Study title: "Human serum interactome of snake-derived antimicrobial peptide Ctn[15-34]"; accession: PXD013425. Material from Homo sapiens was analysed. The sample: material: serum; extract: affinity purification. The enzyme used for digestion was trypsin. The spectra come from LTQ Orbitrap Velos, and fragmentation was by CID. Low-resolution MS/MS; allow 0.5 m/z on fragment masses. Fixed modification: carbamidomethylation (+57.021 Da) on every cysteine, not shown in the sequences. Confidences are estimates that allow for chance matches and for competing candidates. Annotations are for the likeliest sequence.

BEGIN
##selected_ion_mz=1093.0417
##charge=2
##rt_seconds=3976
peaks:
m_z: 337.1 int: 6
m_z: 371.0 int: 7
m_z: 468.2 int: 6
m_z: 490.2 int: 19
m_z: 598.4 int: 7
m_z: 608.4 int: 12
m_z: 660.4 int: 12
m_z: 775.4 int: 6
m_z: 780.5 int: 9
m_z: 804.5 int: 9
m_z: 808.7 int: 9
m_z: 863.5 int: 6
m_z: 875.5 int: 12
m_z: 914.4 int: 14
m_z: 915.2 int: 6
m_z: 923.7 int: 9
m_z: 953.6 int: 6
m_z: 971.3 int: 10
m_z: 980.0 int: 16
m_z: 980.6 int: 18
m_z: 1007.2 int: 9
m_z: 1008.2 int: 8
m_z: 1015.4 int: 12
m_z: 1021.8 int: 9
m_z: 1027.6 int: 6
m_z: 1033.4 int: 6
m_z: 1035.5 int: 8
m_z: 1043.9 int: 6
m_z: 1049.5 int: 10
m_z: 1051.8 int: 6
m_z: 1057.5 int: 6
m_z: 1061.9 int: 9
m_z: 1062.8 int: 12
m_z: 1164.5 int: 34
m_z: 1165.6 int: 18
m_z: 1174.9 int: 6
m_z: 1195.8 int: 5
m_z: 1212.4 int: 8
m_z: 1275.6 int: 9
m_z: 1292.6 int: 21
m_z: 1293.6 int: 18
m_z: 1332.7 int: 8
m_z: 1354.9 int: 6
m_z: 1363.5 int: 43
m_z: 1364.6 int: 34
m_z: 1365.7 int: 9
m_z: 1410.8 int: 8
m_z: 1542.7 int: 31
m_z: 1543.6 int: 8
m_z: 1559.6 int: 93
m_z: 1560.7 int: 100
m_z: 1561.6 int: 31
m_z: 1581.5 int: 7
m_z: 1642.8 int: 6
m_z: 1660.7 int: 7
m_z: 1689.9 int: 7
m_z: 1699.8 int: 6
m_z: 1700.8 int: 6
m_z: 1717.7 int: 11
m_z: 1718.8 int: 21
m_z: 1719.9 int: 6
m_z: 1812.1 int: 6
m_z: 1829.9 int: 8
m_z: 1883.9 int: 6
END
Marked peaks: 490.2 is y4 | 660.4 is y6 | 775.4 is y7 | 1033.4 is y9 | 1164.5 is y10 | 1292.6 is y11 | 1363.5 is y12 | 1559.6 is y14 | 780.5 is y14^2 | 1660.7 is y15 | 1717.7 is y16 | 923.7 is y17^2 | 980.0 is y18^2 | 468.2 is b4 | 1021.8 is b10 | 1410.8 is b13 | 1015.4 is y9-H2O | 1275.6 is y11-NH3 | 1542.7 is y14-NH3 | 1642.8 is y15-H2O | 1699.8 is y16-H2O | 914.4 is y17-H2O^2 | 1027.6 is y19-H2O^2 | 608.4 is b6-H2O | 804.5 is b8-H2O | 875.5 is b9-H2O | 598.4 is a6 | 1165.6 is y10+i | 1293.6 is y11+i | 1364.6 is y12+i | 1543.6 is y14-NH3+i | 1560.7 is y14+i
Putative IDs:
  ILLQGTPVAQMT[Formyl]EDAVDAER	80%
Measured neutral mass: 2184.069 Da